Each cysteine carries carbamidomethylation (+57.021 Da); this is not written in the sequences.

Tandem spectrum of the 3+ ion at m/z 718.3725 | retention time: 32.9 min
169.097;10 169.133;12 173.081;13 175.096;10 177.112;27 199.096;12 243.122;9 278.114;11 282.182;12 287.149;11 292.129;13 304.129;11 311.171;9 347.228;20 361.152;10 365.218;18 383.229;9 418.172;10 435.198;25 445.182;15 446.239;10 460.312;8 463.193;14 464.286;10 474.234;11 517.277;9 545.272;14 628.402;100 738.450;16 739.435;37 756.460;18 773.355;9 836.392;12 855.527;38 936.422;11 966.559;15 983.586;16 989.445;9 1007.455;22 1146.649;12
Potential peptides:
* GGYGGAPVGGYAYQVQPALTVK	0.99
Molecular formula: C99H149N25O29; Calculated mass: 2152.0953 Da; Precursor error: +0.2 ppm; Share of listed intensity explained: 72%; Bond coverage: 11 of 21; Residues whose order the peaks leave open: G1-Y3, G4-A6, P7-G10, P17-A18, T20-K22
Fragment annotation: {"347.228": "y3+", "460.312": "y4+", "628.402": "y6+", "756.460": "y7+", "855.527": "y8+", "983.586": "y9+", "1146.649": "y10+", "278.114": "b3+", "463.193": "b6+", "773.355": "b10+", "936.422": "b11+", "1007.455": "b12+", "738.450": "y7-H2O+", "739.435": "y7-NH3+", "966.559": "y9-NH3+", "445.182": "b6-H2O+", "989.445": "b12-H2O+", "435.198": "a6+", "169.097": "int(AP)", "282.182": "int(PAL)", "292.129": "int(YQ)", "311.171": "int(PVGG)", "383.229": "int(PALT)", "474.234": "int(PVGGY)", "545.272": "int(PVGGYA)"}

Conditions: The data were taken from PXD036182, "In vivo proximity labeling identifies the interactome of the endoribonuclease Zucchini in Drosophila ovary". Organism(s): Drosophila melanogaster. TurboID proximity labeling in Drosophila ovaries was used to map the proximal proteome of the piRNA biogenesis endoribonuclease Zucchini (Zuc). Biotinylated peptides from ovaries expressing Zuc-TurboID were compared with a control TurboID construct, here a nuclear export signal (NES) TurboID. The proteins were cleaved with trypsin. Instrument and fragmentation method: Orbitrap Eclipse, HCD.